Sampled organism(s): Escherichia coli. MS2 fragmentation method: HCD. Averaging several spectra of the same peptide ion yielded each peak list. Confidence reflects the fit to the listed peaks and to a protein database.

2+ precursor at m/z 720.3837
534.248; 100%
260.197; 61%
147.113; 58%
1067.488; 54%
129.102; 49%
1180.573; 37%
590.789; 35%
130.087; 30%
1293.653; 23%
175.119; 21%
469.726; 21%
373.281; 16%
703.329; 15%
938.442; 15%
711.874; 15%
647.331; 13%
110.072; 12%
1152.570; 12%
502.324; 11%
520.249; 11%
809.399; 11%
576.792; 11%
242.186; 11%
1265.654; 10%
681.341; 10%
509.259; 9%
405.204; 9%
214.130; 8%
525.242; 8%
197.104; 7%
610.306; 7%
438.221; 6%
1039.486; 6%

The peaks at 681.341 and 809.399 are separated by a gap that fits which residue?
Here the gap is 128.058, a match for glutamine (Q) with its residue mass of 128.059.

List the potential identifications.
GRSHATAQEEILK
Confidence: 99%

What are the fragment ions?
147.11 y1 +K
260.20 y2 +L
373.28 y3 +I
502.32 y4 +E
214.13 b2 +GR
438.22 b4 +SH
509.26 b5 +A
610.31 b6 +T
681.34 b7 +A
809.40 b8 +Q
405.20 b8^2
938.44 b9 +E
469.73 b9^2
1067.49 b10 +E
534.25 b10^2
1180.57 b11 +I
590.79 b11^2
1293.65 b12 +L
647.33 b12^2
129.10 y1-18
130.09 y1-17
242.19 y2-18
197.10 b2-17
525.24 b10-18^2
1039.49 a10
1152.57 a11
1265.65 a12
711.87 parent-17^2
110.07 Imm-H

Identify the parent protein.
RNA polymerase sigma factor RpoD (rpoD, P00579), residues 239 to 251.

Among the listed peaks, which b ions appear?
b2, b4, b5, b6, b7, b8, b9, b10, b11 and b12.

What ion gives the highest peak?
The ion b10^2 accounts for m/z 534.248: the first 10 residues (GRSHATAQEE), charge 2+.